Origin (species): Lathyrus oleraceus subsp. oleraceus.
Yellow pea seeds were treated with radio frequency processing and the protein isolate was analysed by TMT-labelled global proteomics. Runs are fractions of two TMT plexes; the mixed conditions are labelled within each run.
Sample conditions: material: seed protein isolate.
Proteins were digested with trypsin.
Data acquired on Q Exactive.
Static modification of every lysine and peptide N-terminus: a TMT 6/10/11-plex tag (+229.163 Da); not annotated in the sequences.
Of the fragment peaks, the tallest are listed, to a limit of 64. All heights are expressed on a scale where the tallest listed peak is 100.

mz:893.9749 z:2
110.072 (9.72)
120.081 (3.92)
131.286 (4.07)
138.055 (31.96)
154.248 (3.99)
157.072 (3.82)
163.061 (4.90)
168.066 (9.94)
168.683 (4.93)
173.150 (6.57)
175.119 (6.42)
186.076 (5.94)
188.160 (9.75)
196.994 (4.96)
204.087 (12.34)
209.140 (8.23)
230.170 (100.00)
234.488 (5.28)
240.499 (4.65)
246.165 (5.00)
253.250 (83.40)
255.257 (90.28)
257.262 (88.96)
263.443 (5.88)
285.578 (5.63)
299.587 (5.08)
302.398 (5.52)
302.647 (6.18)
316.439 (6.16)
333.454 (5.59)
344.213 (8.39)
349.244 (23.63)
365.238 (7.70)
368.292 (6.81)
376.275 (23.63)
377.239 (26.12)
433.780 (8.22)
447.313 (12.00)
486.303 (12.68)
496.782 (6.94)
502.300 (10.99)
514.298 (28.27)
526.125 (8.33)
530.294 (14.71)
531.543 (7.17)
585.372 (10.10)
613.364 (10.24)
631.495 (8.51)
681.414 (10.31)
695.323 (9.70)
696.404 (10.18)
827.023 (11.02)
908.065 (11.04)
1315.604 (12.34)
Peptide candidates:
1) FHVM(ox)AQM(ox)SFAK (prob. 99%)
PTMs: oxidation on M4 and oxidation on M7 | Molecular formula: C75[13C]8H129N17[15N]2O20S2 | Monoisotopic mass: 1785.9312 Da | Share of listed intensity explained: 33% | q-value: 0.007 | Source protein: Cupin type-1 domain-containing protein (KIW84_024656, A0A9D5BCZ9) | Observed mass: 1785.935 Da
Marked peaks:
230.170: tag ion
514.298: b_2
377.239: b_1
349.244: a_1
376.275: y_1
486.303: a_2
447.313: y_2
681.414: y_4
613.364: b_3
696.404: b_4-CH4SO
585.372: a_3
110.072: imm H
120.081: imm F